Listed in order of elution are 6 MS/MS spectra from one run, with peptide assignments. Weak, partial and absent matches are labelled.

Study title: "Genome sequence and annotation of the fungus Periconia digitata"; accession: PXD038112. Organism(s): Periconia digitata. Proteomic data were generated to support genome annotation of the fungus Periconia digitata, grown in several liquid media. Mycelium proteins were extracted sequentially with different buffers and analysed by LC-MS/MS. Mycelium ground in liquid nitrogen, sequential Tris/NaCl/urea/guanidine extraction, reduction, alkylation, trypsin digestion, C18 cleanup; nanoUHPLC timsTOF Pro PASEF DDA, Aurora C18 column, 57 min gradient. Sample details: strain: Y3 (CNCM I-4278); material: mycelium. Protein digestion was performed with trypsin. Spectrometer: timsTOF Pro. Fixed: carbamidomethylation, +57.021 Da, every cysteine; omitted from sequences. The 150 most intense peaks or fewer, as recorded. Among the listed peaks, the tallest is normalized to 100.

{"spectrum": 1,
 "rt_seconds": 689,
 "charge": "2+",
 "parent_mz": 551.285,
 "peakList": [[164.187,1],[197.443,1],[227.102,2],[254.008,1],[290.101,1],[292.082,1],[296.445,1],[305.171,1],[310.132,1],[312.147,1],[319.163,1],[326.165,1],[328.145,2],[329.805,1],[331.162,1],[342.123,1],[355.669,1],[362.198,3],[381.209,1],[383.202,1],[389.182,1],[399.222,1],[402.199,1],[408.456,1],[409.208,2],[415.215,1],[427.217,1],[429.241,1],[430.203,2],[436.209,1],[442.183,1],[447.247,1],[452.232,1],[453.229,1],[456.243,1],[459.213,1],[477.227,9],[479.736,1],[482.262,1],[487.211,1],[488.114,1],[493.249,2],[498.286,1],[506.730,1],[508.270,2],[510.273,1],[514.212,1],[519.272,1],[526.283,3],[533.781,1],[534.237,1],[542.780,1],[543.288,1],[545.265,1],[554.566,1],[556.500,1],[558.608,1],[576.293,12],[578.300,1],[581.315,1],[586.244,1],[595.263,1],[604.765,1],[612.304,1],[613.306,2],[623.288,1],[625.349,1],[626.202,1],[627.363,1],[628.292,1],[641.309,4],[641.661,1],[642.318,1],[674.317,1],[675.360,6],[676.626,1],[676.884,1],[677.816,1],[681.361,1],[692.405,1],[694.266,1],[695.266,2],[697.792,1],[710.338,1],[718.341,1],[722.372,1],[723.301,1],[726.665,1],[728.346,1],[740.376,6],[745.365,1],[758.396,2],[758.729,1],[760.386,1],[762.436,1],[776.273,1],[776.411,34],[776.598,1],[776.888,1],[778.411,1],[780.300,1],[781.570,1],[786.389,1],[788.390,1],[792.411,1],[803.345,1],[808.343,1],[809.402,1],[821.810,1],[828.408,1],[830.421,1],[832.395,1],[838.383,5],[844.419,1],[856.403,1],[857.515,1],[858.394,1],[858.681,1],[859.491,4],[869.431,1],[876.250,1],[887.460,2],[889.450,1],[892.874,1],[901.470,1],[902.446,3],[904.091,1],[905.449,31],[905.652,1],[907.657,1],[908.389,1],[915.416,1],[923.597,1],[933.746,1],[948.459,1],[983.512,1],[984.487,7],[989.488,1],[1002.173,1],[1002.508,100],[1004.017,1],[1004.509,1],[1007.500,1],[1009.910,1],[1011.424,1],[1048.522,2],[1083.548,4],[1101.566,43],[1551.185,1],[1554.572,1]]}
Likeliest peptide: unidentified
Neutral mass: 1100.555 Da

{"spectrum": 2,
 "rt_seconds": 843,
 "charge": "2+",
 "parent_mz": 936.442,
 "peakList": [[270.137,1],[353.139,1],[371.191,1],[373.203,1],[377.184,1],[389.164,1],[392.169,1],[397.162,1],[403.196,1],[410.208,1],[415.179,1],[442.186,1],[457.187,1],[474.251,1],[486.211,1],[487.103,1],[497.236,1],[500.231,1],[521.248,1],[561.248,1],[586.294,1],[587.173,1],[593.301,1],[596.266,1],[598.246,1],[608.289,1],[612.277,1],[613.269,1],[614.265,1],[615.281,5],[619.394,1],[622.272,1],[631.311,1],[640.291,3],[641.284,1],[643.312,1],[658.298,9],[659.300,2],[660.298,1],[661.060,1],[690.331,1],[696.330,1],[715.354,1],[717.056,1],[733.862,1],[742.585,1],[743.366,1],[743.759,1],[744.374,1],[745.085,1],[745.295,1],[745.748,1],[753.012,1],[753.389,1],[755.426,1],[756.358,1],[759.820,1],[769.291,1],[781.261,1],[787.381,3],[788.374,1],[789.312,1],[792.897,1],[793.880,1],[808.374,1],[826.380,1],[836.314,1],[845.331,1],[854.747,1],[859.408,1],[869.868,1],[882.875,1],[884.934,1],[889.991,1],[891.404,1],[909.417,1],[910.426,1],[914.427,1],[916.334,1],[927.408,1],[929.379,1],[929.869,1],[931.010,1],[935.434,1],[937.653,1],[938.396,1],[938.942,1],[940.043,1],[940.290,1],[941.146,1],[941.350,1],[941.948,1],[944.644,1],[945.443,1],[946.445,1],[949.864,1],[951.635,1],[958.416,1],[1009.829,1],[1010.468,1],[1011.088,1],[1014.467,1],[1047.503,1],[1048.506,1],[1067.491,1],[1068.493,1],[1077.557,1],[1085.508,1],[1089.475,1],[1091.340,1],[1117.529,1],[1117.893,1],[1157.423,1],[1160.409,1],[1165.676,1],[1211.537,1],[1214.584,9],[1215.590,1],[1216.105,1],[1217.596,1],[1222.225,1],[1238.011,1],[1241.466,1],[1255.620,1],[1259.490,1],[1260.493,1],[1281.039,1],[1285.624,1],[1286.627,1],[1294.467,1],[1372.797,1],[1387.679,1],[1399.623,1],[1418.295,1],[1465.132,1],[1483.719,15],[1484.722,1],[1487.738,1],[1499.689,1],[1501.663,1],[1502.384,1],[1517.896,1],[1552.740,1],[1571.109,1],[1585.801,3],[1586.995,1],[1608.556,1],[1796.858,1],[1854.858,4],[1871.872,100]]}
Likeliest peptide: unknown
Neutral mass: 1870.869 Da

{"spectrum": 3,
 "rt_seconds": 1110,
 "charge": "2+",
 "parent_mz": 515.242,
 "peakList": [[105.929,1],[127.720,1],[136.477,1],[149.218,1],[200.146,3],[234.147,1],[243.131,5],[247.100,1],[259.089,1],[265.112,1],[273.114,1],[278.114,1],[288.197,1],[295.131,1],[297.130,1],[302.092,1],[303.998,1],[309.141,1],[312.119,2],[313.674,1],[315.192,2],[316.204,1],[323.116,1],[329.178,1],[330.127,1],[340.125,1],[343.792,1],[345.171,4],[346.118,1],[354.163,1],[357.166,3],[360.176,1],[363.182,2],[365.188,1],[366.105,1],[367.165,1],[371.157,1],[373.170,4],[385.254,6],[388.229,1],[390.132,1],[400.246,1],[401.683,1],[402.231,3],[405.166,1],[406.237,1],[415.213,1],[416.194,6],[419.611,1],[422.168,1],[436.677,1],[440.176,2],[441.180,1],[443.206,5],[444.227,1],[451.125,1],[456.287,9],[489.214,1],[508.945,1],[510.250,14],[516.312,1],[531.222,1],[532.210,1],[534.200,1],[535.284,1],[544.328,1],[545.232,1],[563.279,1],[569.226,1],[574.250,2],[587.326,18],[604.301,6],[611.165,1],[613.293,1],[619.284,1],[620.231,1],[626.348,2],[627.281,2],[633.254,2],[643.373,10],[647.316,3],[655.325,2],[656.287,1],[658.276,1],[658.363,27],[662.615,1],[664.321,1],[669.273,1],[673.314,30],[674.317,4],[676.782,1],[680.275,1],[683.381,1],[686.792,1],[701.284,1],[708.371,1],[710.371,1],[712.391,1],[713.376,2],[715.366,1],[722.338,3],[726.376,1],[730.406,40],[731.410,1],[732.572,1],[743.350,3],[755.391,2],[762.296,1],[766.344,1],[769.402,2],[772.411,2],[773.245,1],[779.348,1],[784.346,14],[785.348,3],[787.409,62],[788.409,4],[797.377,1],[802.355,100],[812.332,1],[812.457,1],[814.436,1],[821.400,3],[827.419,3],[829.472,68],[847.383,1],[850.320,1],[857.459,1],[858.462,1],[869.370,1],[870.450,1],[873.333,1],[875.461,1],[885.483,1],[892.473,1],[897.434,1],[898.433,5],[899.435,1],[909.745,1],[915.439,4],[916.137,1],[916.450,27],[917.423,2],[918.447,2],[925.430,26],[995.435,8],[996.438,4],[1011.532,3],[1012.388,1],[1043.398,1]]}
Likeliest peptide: NIEYFESK - 90%
Chemical formula: C47H68N10O16
Calculated monoisotopic mass: 1028.4815 Da
Share of listed intensity explained: 28%
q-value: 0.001
Protein match: protein kinase C (PDIGIT_LOCUS698, A0A9W4U1V7)
Residues: 50-57
Species: Periconia digitata
Neutral mass: 1028.469 Da
Fragment ions: 234.15: y2; 329.18: a3; 345.17: y3-H2O; 363.18: y3; 401.68: y6^2+; 422.17: internal EYF-H2O; 440.18: internal EYF; 441.18: internal EYF 13C; 510.25: y4; 656.29: y5-NH3; 673.31: y5; 674.32: y5 13C; 784.35: y6-H2O; 785.35: y6-H2O 13C; 802.36: y6; 897.43: y7-H2O; 915.44: y7
Looks chimeric with: IEEAMAPIR (2+), giving 243.13: b2; 385.25: y3; 456.29: y4; 574.25: b5; 587.33: y5; 658.36: y6; 787.41: y7; 916.45: y8

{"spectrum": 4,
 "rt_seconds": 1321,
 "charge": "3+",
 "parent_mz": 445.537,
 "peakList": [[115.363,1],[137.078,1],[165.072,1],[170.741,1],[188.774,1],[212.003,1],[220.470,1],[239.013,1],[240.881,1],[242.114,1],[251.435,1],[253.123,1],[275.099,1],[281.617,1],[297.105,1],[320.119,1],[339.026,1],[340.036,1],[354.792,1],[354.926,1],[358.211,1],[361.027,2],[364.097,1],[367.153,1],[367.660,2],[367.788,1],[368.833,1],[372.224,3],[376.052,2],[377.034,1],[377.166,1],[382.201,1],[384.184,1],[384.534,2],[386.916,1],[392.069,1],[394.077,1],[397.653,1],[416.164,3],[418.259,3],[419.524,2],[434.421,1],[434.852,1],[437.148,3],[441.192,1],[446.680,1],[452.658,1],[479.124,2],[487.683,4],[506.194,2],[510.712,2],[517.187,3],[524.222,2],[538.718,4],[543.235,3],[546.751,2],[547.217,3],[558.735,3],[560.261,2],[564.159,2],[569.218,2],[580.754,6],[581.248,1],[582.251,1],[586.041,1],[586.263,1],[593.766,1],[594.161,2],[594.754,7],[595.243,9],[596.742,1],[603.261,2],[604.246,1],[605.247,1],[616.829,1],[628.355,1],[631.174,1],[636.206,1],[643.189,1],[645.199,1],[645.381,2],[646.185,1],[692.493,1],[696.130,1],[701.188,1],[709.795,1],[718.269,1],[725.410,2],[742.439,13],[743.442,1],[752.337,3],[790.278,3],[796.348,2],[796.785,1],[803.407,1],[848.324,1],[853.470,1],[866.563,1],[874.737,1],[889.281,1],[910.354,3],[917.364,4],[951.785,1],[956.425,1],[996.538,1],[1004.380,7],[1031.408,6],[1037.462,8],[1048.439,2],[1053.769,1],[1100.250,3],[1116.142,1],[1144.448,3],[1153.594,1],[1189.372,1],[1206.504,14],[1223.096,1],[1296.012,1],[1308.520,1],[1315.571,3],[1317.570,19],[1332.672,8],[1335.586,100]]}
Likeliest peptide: unknown
Neutral mass: 1333.589 Da

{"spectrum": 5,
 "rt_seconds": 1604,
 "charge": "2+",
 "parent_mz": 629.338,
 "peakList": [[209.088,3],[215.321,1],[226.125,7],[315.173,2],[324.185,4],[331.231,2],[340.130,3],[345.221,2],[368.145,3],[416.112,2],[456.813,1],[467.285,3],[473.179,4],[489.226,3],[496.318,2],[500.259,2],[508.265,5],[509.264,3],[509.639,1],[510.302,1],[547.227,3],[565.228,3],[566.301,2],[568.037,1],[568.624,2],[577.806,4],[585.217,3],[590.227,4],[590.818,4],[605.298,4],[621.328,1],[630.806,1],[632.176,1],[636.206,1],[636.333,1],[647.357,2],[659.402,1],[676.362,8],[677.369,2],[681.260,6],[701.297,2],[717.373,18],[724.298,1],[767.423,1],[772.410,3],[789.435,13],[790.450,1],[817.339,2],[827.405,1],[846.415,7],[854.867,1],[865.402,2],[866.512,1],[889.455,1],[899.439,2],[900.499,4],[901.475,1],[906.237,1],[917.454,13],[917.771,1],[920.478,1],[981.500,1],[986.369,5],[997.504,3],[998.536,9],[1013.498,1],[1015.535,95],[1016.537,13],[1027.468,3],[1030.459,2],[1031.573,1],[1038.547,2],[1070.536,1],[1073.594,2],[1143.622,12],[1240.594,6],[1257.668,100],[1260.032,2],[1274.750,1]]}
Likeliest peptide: no peptide assigned
Neutral mass: 1256.661 Da

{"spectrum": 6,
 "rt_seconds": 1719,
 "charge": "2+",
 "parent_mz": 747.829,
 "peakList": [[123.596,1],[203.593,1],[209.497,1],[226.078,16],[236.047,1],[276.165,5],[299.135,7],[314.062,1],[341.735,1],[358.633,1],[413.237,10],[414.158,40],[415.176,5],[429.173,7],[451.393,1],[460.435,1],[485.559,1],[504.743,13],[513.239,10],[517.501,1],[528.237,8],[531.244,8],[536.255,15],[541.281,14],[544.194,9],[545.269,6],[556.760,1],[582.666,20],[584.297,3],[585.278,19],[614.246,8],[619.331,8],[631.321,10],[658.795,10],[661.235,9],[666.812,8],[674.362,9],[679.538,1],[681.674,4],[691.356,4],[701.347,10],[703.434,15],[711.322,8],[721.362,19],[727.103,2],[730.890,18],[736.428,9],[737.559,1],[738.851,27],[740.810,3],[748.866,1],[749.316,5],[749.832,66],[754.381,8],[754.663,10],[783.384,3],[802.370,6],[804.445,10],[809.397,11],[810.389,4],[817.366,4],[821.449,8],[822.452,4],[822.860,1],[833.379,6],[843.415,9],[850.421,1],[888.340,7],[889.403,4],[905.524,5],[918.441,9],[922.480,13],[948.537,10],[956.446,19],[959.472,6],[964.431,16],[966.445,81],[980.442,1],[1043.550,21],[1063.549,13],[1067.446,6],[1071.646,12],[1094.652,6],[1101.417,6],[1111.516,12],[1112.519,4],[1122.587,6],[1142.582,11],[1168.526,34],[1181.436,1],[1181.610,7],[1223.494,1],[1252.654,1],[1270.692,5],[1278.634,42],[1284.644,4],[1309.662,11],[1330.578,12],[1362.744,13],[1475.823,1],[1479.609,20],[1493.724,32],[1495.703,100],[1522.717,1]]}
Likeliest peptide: YYGFDQGGPDFTK - 55% or none of these - 45%
Neutral mass: 1493.643 Da
Fragment ions: 299.14: a2; 721.36: y7; 888.34: b8; 964.43: y9; 1111.52: y10; 1112.52: y10 13C; 1168.53: y11